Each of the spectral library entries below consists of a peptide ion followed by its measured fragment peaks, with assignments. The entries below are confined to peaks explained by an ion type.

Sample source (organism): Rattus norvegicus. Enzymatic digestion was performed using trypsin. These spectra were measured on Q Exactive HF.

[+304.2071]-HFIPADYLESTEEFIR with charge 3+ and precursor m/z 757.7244
  110.071 (0.030) [imm. H]
  120.081 (0.244) [imm. F]
  136.076 (0.112) [imm. Y]
  141.102 (0.070) [int. PA-CO]
  169.097 (0.069) [int. PA]
  175.119 (0.073) [y1]
  183.149 (0.039) [int. IP-CO]
  211.144 (0.042) [int. IP]
  221.640 (0.049) [b1++]
  282.181 (0.033) [int. IPA]
  284.124 (0.304) [int. PAD]
  305.214 (0.028) [tag ion]
  414.278 (0.053) [a1]
  435.271 (0.039) [y3]
  442.273 (0.351) [b1]
  447.188 (0.066) [int. PADY]
  560.272 (0.019) [int. PADYL]
  561.346 (0.101) [a2]
  564.314 (0.062) [y4]
  589.342 (0.527) [b2]
  674.431 (0.235) [a3]
  693.356 (0.052) [y5]
  702.426 (1.000) [b3]
  794.403 (0.076) [y6]
  799.478 (0.113) [b4]
  881.436 (0.287) [y7]
  985.542 (0.216) [b6]
  1010.479 (0.358) [y8]
  1120.611 (0.031) [a7]
  1123.563 (0.188) [y9]
  1148.606 (0.040) [b7]
  1286.626 (0.126) [y10]
  1401.654 (0.120) [y11]
  1472.690 (0.076) [y12]
  1569.743 (0.159) [y13]
Estimated probability: 99%

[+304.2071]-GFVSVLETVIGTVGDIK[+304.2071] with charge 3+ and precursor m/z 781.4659
  120.081 (0.259) [imm. F]
  173.128 (0.063) [int. TV-CO]
  201.123 (0.078) [int. TV]
  243.134 (0.083) [int. LE]
  305.214 (0.108) [tag ion]
  451.320 (0.659) [y1]
  509.304 (0.052) [b2]
  564.404 (0.295) [y2]
  608.373 (0.124) [b3]
  677.394 (0.261) [b4-H2O]
  679.432 (0.135) [y3]
  695.405 (0.231) [b4]
  736.452 (0.654) [y4]
  766.482 (0.050) [a5]
  776.462 (0.403) [b5-H2O]
  794.473 (1.000) [b5]
  835.520 (0.110) [y5]
  907.557 (0.656) [b6]
  936.569 (0.077) [y6]
  975.580 (0.056) [y7-H2O]
  993.591 (0.211) [y7]
  1036.600 (0.302) [b7]
  1088.667 (0.041) [y8-H2O]
  1106.675 (0.094) [y8]
  1119.637 (0.600) [b8-H2O]
  1137.648 (0.257) [b8]
  1218.704 (0.317) [b9-H2O]
Estimated probability: 99%

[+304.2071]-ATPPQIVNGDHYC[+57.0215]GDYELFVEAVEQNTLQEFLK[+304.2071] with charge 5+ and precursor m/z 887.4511
  120.081 (0.661) [imm. F]
  136.076 (0.262) [imm. Y]
  229.118 (0.064) [int. VE]
  258.108 (0.062) [int. EQ]
  305.214 (0.058) [tag ion]
  348.257 (0.075) [a1]
  376.251 (0.064) [b1]
  451.320 (0.511) [y1]
  477.299 (0.205) [b2]
  564.404 (0.274) [y2]
  711.472 (0.153) [y3]
  799.466 (0.120) [b5]
  840.515 (0.129) [y4]
  912.548 (0.098) [b6]
  968.573 (0.080) [y5]
  1434.768 (0.080) [b11]
  1597.822 (0.061) [b12]
  1757.859 (0.102) [b13]
  1911.888 (0.062) [b15-H2O]
  1929.907 (0.554) [b15]
  2064.976 (0.062) [a16]
  2092.967 (0.196) [b16]
  2194.021 (0.083) [a17]
  2203.996 (0.081) [b17-H2O]
  2222.014 (1.000) [b17]
  2335.097 (0.436) [b18]
  2482.166 (0.136) [b19]
Estimated probability: 99%

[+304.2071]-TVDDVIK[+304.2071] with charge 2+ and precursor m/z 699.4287
  305.214 (0.127) [tag ion]
  378.266 (0.013) [a1]
  406.262 (0.095) [b1]
  451.320 (0.244) [y1]
  477.335 (0.013) [a2]
  505.330 (0.043) [b2]
  564.404 (0.121) [y2]
  620.358 (0.122) [b3]
  663.472 (0.127) [y3]
  735.384 (0.332) [b4]
  778.499 (0.105) [y4]
  806.458 (0.021) [a5]
  834.452 (0.233) [b5]
  893.526 (0.076) [y5]
  919.542 (0.017) [a6]
  947.537 (0.184) [b6]
  992.596 (0.054) [y6]
  1397.845 (1.000) [parent]
Estimated probability: 99%